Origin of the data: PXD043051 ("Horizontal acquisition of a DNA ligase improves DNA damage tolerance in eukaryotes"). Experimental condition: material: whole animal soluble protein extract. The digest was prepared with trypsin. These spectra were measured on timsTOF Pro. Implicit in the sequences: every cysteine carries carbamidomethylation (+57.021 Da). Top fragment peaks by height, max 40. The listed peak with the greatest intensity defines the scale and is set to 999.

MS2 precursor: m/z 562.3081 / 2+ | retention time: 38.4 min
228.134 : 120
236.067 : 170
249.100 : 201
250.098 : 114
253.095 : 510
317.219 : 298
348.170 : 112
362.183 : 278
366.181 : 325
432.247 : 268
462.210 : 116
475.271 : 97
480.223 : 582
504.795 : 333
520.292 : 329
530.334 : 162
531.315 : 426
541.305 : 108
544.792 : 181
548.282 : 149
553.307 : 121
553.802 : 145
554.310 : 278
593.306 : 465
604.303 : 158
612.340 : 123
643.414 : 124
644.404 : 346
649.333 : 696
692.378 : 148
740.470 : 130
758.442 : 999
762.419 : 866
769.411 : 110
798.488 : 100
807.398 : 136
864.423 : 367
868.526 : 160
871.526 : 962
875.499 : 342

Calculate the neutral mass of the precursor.
M = (m/z − 1.00728) × 2 = 1122.602 Da.

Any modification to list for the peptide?
None.

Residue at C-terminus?
The residue is lysine (K).

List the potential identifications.
DHLNIVDGIK
Posterior probability: 0.99

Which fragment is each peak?
LN internal = 228.13, b2 = 253.10, y3 = 317.22, b3-H2O = 348.17, b3 = 366.18, y4 = 432.25, b4-H2O = 462.21, b4 = 480.22, y9++ = 504.80, y5 = 531.32, precursor-H2O++ = 553.31, precursor-NH3++ = 553.80, b5 = 593.31, y6 = 644.40, b6 = 692.38, y7 = 758.44, b7 = 807.40, b8 = 864.42, y8 = 871.53

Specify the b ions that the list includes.
b2, b3, b4, b5, b6, b7 and b8.

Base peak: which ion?
The peak at m/z 758.442 comes from y7, that is, the last 7 residues (NIVDGIK), charge 1+.

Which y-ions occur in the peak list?
y3, y4, y5, y6, y7, y8 and y9.